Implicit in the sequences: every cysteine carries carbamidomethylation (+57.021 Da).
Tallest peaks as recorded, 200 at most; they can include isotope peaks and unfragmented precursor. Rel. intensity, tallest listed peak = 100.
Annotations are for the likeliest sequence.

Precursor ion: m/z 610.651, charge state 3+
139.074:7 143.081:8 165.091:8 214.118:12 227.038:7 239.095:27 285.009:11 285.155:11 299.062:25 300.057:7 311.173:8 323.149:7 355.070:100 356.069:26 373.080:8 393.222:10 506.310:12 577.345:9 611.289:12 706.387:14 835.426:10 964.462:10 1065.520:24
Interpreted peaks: 1065.52 y9, 706.39 y6, 506.31 y4, 214.12 b3, 285.16 b4, 393.22 y3, 964.46 y8, 835.43 y7, 577.35 y5, 143.08 b2, 311.17 internal-AAAP
Shortlist:
1. AAAAAPAAGLTEEEALFAR (0.99)
Mods: none
Theoretical neutral mass: 1828.9319 Da
Backbone bonds with an ion: 10 of 18
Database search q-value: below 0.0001
Protein match: tRNA-binding domain-containing protein (CHLRE_07g326950v5, A0A2K3DJL0)
Protein positions: 70-88
Species: Chlamydomonas reinhardtii
Measured neutral mass: 1828.931 Da
Order taken from the database: A5-L10, F17-R19

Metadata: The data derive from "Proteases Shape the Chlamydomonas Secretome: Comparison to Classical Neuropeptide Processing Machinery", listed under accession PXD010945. Source species: Chlamydomonas reinhardtii. Conditions of this sample: material: soluble secretome of mating gametes; extract: SDS-PAGE gel slice, tryptic digest. The proteins underwent trypsin digestion. Spectra from Orbitrap Fusion.